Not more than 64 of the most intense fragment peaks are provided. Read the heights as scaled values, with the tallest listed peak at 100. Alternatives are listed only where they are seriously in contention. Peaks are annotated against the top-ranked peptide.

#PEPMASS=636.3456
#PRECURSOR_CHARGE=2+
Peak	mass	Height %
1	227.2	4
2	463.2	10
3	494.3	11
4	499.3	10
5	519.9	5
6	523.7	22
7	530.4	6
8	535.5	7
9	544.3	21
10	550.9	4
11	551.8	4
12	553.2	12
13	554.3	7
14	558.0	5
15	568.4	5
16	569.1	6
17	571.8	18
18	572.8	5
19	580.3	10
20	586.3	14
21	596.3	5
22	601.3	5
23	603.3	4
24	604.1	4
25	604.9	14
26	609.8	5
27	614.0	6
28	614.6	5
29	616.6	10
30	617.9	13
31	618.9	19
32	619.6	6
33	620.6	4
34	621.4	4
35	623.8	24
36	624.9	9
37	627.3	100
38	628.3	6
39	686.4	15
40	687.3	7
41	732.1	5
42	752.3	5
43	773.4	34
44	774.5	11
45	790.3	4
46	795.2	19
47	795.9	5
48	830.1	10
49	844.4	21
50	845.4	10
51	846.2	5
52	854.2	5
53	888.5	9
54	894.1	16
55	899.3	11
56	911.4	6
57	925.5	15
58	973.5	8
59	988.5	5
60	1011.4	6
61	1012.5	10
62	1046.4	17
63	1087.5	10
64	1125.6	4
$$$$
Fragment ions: 499.3 [b5]; 544.3 [y10^2]; 586.3 [b6]; 627.3 [p-H2O^2]; 686.4 [y6]; 687.3 [y6 isotope]; 773.4 [y7]; 774.5 [y7 isotope]; 844.4 [y8]; 845.4 [y8 isotope]; 911.4 [b9]; 973.5 [y9]; 1087.5 [y10]; 1125.6 [b11]
Peptide matches:
#1 ALNEASPDILTK 99%
Elemental formula: C55H94N14O20; Precursor mass error: -0.2 ppm; Cleavages seen: 7 of 11; Protein: FAD-binding domain-containing protein (KP509_31G037200, A0A8T2QXV4); Protein positions: 71-82; Species: Ceratopteris richardii

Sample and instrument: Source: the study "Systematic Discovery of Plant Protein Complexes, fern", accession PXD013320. The sample comes from Ceratopteris richardii. Sample conditions: run type: fraction series; material: frond extract; extract: native extract, size exclusion chromatography. Digestion of the proteins employed trypsin. The mass spectrometer was Orbitrap Fusion. The fragment scans are low resolution (about ±0.5 m/z).